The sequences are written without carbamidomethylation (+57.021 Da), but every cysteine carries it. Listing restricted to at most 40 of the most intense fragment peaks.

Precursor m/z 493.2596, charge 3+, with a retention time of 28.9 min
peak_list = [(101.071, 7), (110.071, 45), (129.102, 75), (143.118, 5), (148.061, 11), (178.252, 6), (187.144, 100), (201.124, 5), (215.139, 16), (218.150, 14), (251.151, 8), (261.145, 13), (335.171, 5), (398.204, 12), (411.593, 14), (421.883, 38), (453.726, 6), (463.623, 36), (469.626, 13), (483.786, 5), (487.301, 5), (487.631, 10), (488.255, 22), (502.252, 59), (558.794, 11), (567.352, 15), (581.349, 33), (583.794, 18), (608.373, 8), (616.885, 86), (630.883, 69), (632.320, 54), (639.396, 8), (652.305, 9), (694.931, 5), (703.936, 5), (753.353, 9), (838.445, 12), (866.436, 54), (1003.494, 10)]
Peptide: TLPGERPDTIHLE [near certain, 99%]
Modified residues: none
Calculated mass: 1476.7573 Da
Share of listed intensity explained: 41%
Backbone bonds with an ion: 6 of 12
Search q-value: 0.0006
Protein: A-kinase anchor protein 17A (AKAP17A, Q02040)
Location: 140-152
Taxon: Homo sapiens
Measured neutral mass: 1476.757 Da
Assigned peaks:
imm. H 110.071
y1 148.061
a2 187.144
b2 215.139
y2 261.145
y3 398.204
y11+++ 421.883
y10++ 583.794
y11++ 632.320
internal PGERPD 652.305
a8 838.445
b8 866.436

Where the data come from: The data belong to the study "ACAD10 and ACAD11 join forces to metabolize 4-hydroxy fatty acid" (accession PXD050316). Sample source (organism): Homo sapiens. Recorded for this sample: material: cell lysate affinity pull-down; extract: anti-HA pull-down. Cleaved with Glu-C. Acquisition: HCD on Orbitrap Fusion Lumos.